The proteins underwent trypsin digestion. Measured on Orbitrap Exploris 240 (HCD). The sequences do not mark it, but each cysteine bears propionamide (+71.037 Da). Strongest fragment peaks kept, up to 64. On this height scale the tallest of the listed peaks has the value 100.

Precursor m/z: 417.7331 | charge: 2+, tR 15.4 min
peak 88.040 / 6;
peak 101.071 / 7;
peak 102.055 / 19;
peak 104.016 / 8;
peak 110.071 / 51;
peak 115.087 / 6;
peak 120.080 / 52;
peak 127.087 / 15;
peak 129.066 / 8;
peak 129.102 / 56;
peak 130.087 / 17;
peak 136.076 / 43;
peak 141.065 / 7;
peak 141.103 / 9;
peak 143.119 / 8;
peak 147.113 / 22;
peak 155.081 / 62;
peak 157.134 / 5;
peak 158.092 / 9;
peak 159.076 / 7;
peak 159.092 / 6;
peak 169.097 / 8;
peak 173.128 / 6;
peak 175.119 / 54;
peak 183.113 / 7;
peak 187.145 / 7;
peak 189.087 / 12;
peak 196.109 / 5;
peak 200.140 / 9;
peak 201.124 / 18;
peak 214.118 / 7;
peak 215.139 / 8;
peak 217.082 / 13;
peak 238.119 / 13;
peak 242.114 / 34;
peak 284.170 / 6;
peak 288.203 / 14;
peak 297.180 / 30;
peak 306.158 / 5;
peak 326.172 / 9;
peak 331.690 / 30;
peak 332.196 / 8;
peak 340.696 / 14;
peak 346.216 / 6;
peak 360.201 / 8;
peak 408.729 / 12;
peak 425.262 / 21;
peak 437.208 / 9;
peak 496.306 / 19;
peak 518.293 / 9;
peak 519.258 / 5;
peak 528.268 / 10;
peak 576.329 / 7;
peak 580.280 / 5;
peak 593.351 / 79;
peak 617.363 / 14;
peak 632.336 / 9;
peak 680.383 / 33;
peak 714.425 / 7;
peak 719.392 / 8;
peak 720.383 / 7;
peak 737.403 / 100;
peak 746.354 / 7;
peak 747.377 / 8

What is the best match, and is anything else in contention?
PGSPAHLR (confident, 99%)

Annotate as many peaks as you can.
110.071,H immonium
127.087,a2+
141.103,internal-PA-CO
155.081,b2+
158.092,y1-NH3+
169.097,internal-PA
175.119,y1+
214.118,a3+
242.114,b3+
288.203,y2+
297.180,y5++
306.158,internal-PAH
331.690,y6-H2O++
340.696,y6++
360.201,y7-H2O++
408.729,parent-H2O++
425.262,y3+
576.329,y5-NH3+
593.351,y5+
680.383,y6+
719.392,y7-H2O+
720.383,y7-NH3+
737.403,y7+

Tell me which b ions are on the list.
b2 and b3.

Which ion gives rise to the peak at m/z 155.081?
Assignment for m/z 155.081: b2+, i.e. the first 2 residues (PG), charge 1+.

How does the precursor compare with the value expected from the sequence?
The deviation from the calculated m/z of 417.7327 is +1.0 ppm.